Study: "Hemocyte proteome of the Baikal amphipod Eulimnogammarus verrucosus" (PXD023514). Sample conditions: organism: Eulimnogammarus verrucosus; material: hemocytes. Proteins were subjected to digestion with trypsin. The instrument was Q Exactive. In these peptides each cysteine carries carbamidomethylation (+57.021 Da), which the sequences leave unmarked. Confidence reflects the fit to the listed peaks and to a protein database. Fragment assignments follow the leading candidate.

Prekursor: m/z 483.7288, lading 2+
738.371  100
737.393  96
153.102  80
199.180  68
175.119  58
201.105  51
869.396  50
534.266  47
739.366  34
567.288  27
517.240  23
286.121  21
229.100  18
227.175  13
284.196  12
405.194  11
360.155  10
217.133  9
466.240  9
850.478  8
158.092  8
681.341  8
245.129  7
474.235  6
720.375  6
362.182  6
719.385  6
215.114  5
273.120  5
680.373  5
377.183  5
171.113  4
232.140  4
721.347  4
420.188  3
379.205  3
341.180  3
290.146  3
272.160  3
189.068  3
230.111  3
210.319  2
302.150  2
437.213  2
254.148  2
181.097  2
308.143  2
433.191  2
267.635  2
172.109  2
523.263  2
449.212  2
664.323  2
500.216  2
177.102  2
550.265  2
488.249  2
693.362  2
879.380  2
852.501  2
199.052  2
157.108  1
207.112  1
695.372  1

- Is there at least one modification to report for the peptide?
  No, nothing to report.

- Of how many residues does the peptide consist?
  The peptide has 8 residues.

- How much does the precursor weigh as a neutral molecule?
  965.443 Da. Working: subtract the proton mass 1.00728 from the m/z, then multiply by 2.

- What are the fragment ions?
  175.119 y1 +R | 290.146 y2 +D | 437.213 y3 +F | 534.266 y4 +P | 267.635 y4^2 | 681.341 y5 +F | 869.396 y7 +MG | 229.100 b2 +PM | 286.121 b3 +G | 433.191 b4 +F | 157.108 y1-H2O | 158.092 y1-NH3 | 273.120 y2-NH3 | 420.188 y3-NH3 | 517.240 y4-NH3 | 201.105 a2 | 405.194 a4 | 189.068 internal MG | 217.133 internal FP-CO | 245.129 internal FP | 302.150 internal GFP | 360.155 internal PFD

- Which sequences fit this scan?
  PMGFPFDR (99%)

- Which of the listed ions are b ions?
  b2, b3 and b4.